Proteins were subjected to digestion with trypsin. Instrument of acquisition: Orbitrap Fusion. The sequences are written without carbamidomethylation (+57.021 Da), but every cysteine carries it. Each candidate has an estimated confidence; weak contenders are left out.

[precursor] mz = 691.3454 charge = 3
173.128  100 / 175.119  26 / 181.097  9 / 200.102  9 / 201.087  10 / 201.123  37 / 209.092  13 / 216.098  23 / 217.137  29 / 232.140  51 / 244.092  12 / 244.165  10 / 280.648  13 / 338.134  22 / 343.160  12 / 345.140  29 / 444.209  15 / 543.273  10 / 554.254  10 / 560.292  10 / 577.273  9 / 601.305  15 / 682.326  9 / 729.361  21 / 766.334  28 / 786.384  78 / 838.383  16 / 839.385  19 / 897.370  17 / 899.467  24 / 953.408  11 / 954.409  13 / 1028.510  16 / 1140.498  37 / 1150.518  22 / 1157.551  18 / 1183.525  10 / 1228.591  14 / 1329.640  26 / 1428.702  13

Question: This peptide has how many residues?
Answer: Number of residues: 20.

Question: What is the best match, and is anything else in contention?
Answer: TVTNEVVTAEELGGASTHTR
Conf.: secure
Runners-up: nothing close

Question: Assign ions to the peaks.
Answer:
175.12: y1
601.31: y5
729.36: y7
786.38: y8
899.47: y9
1028.51: y10
1157.55: y11
1228.59: y12
1329.64: y13
1428.70: y14
201.12: b2
173.13: a2
201.09: internal AE
216.10: internal TN
244.09: internal NE
343.16: internal NEV
345.14: internal TNE
444.21: internal VTNE